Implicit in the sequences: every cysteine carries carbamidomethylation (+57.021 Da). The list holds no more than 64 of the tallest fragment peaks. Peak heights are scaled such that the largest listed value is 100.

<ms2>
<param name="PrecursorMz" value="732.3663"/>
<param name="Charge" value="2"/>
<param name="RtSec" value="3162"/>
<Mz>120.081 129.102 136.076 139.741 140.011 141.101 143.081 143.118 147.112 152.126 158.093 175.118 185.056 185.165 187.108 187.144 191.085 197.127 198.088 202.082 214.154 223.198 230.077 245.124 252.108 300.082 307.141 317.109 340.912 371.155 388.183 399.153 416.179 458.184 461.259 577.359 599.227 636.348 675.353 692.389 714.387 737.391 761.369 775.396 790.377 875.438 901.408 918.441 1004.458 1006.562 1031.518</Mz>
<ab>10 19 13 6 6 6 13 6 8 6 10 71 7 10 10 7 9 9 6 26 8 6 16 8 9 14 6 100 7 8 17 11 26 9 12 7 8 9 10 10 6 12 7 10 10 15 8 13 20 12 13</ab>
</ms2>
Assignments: 175.118 = y1; 577.359 = y4; 692.389 = y5; 202.082 = b2; 317.109 = b3; 416.179 = b4; 158.093 = y1-NH3; 461.259 = y3-NH3; 675.353 = y5-NH3; 790.377 = y6-NH3; 918.441 = y7-NH3; 1031.518 = y8-NH3; 185.056 = b2-NH3; 300.082 = b3-NH3; 399.153 = b4-NH3; 388.183 = a4; 230.077 = int ND; 120.081 = immonium F
First choice: SNDVIQDDVFRR
Estimated probability: 99%
Modified residues: none
Monoisotopic mass: 1462.7165 Da
Precursor mass error: +1.1 ppm
Intensity explained: 56%
Backbone bonds with an ion: 6 of 11
Protein's organism: Proteus mirabilis
Neutral mass: 1462.718 Da

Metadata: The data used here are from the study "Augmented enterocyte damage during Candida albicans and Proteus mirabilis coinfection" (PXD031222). The study's record names Candida albicans and Proteus mirabilis HI4320. Recorded for this sample: strain: HI4320; medium: KBM cell culture medium; treatment: none (unconditioned medium); time: 5 h. Digestion enzyme: trypsin. Note that the instrument was Q Exactive HF.